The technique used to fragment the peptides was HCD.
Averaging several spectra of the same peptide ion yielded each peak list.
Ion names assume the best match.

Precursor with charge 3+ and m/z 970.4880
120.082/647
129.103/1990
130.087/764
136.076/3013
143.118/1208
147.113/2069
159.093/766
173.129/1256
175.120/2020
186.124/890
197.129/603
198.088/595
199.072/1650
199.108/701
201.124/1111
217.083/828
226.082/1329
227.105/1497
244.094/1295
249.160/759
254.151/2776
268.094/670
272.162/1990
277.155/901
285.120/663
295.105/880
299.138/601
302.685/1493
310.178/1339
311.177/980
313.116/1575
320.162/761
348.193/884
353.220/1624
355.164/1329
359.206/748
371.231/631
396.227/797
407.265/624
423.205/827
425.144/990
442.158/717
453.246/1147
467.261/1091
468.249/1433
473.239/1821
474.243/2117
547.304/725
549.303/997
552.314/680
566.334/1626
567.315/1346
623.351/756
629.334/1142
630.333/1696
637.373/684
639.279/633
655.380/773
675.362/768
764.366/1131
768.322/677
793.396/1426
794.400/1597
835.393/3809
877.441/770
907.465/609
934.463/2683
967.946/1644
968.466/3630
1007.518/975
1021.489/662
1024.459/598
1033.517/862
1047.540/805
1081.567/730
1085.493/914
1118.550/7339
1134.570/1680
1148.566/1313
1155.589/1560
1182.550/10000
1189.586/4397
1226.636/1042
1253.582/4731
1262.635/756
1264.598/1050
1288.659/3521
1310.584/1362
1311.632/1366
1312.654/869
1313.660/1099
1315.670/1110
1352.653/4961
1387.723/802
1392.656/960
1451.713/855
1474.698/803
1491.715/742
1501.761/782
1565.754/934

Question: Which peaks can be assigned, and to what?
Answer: 175.120 (y1 +R) | 423.205 (y3 +M(ox)T) | 639.279 (y5 +TD) | 768.322 (y6 +E) | 1085.493 (y9 +GFI) | 1182.550 (y10 +P) | 1253.582 (y11 +A) | 1352.653 (y12 +V) | 1451.713 (y13 +V) | 1565.754 (y14 +N) | 201.124 (b2 +SL) | 272.162 (b3 +A) | 359.206 (y3-CH4SO) | 1021.489 (y9-CH4SO) | 1118.550 (y10-CH4SO) | 1189.586 (y11-CH4SO) | 1288.659 (y12-CH4SO) | 1387.723 (y13-CH4SO) | 1501.761 (y14-CH4SO) | 254.151 (b3-H2O) | 173.129 (a2) | 371.231 (GITV internal) | 120.082 (imm(F))

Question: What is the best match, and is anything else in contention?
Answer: SLAC(cam)EVASRGITVNVVAPGFIETDM(ox)TR (prob. 0.98)

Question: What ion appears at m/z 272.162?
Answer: The signal at m/z 272.162 is annotated b3: the first 3 residues (SLA), charge 1+.

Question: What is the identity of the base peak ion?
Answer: The ion observed at m/z 1182.550 is y10. It represents the last 10 residues (PGFIETDMTR), charge 1+.

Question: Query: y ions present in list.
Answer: y1, y3, y5, y6, y9, y10, y11, y12, y13 and y14.